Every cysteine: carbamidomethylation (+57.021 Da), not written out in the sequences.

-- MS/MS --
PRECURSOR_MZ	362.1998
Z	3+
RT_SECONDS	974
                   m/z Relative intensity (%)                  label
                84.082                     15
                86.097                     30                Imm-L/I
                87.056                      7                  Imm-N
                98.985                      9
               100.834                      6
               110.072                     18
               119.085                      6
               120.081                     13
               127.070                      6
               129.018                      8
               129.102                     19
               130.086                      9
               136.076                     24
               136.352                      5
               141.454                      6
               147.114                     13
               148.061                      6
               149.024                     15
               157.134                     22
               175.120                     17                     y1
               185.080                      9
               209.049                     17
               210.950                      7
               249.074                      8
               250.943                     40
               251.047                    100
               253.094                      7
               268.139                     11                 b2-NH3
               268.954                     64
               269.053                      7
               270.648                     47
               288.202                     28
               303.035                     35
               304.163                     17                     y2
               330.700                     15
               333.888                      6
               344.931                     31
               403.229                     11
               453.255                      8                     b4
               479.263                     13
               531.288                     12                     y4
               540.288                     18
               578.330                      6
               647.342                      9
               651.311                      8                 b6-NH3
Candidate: QRPATNIER (confidence 0.90)
Modified residues: none
Theoretical neutral mass: 1083.5785 Da
Precursor mass error: -0.9 ppm
Share of listed intensity explained: 14%
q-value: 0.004
Protein: Spore germination protein (BATR1942_02960, A0ABM5LUP5)
Protein positions: 43-51
Taxon: Bacillus atrophaeus
Order not fixed by the main ion series: Q1-A4, N6-I7

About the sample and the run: Material from Bacillus atrophaeus ATCC 9372 was analysed. The sample: strain: ATCC 9372; material: spores; extract: SDS-PAGE single band, trypsin digest. The proteins had been digested by trypsin. Instrument | Q Exactive HF.